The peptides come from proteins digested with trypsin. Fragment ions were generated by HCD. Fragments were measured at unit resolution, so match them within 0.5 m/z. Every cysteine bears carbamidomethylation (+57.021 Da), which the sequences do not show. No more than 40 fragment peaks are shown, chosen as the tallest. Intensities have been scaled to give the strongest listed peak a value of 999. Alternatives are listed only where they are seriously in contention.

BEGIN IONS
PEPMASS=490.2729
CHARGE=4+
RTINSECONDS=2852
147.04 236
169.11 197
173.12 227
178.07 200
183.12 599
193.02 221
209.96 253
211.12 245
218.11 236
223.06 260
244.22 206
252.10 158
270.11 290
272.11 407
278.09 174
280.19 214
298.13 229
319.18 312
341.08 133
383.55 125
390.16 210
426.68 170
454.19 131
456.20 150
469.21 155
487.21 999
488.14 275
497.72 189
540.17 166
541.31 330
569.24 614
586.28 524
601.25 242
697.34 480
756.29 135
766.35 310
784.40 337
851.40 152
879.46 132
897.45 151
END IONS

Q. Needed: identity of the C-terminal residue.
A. K, that is, lysine.

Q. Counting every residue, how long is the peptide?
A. Its length is 18 residues.

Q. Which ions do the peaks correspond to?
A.
- y1 +K, 147.04
- y2 +A, 218.11
- y3 +T, 319.18
- y4 +A, 390.16
- y5 +P, 487.21
- y6 +N, 601.25
- y8 +SY, 851.40
- b2 +RD, 272.11
- b4 +PS, 456.20
- b5 +L, 569.24
- b6 +K, 697.34
- b8 2+ +PL, 454.19
- b9 2+ +S, 497.72
- y5-H2O, 469.21
- b17-H2O 2+, 897.45
- a3, 341.08
- a7, 766.35
- a8, 879.46
- y5 2+ or a2, 244.22
- y5 isotope, 488.14

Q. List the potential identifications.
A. RDPSLKPLSISYNPATAK (confident, 99%)

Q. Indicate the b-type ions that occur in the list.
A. b2, b4, b5, b6, b8 and b9.

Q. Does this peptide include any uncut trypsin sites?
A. The count is 1, after R1.

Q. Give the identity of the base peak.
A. The ion y5 gives the peak at m/z 487.21; it corresponds to the last 5 residues (PATAK), charge 1+.

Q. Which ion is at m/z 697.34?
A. You are looking at b6 at m/z 697.34, which corresponds to the first 6 residues (RDPSLK), charge 1+.